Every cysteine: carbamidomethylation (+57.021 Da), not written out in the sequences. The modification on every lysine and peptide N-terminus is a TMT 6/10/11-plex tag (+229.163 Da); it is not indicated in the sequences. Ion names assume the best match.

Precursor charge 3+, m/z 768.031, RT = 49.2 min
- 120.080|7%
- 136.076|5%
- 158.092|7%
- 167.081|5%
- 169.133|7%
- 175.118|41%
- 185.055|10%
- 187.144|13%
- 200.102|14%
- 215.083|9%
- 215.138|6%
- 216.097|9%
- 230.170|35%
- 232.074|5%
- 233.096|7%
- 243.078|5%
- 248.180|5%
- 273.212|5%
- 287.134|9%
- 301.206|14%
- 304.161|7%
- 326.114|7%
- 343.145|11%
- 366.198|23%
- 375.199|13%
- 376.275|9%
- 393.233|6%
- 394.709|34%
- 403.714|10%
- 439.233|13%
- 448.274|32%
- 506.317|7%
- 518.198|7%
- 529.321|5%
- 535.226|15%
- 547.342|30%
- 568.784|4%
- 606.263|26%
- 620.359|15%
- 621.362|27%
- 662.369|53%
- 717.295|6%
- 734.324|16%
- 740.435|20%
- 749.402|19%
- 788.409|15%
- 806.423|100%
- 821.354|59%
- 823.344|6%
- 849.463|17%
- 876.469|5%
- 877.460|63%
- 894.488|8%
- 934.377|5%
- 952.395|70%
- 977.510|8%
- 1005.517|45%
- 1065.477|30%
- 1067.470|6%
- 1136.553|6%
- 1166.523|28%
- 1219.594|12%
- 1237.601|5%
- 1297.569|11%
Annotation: 175.118 = y1 +R, 304.161 = y2 +E, 375.199 = y3 +A, 535.226 = y4 +C, 606.263 = y5 +A, 734.324 = y6 +Q, 821.354 = y7 +S, 952.395 = y8 +M, 1065.477 = y9 +I, 1166.523 = y10 +T, 1297.569 = y11 +M, 301.206 = b1 +A, 448.274 = b2 +F, 547.342 = b3 +V, 662.369 = b4 +D, 749.402 = b5 +S, 806.423 = b6 +G, 877.460 = b7 +A, 1005.517 = b8 +Q, 1136.553 = b9 +M, 1237.601 = b10 +T, 158.092 = y1-NH3, 287.134 = y2-NH3, 518.198 = y4-NH3, 717.295 = y6-NH3, 934.377 = y8-H2O, 788.409 = b6-H2O, 1219.594 = b10-H2O, 273.212 = a1, 849.463 = a7, 187.144 = int(TI-CO), 200.102 = int(AQ), 215.083 = int(MT-H2O), 215.138 = int(TI), 216.097 = int(SQ), 232.074 = int(AC), 233.096 = int(MT), 120.080 = imm. F, 230.170 = cleaved tag
Possible identities: {"AFVDSGAQMTIMSQACAER": "confident"}
Modifications: only the fixed ones | Molecular formula: C92[13C]4H157N26[15N]O32S3 | Theoretical neutral mass: 2301.0755 Da | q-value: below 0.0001 | Neutral mass: 2301.071 Da | Stretches of unproven order: none

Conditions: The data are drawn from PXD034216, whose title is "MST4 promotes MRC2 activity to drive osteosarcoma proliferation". The sample was taken from Homo sapiens. Experimental condition: strain: SaOS-2; material: osteosarcoma cells; tmt mix: MST4 overexpression and empty vector control, three replicates each. Peptides were produced with trypsin as the protease. These are HCD spectra acquired on Orbitrap Fusion.